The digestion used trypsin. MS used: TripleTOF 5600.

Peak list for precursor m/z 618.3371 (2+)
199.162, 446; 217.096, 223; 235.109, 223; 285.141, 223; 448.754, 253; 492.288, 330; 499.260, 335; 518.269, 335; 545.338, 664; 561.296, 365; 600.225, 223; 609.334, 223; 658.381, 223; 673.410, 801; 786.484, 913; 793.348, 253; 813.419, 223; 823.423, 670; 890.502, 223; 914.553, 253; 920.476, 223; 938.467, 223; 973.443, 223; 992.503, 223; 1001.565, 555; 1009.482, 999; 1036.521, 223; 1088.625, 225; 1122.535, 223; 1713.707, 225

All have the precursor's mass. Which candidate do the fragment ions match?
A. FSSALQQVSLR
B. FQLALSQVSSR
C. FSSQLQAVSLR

Final answer: C, FSSQLQAVSLR. How many b and y ions does each candidate match? 4 for A, 1 for B and 7 for C.

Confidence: 99%
Identified fragments:
217.096: b(2)-H2O
235.109: b(2)
492.288: y(9)-H2O++
545.338: y(5)
609.334: p-H2O++
673.410: y(6)
786.484: y(7)
914.553: y(8)
1001.565: y(9)
1088.625: y(10)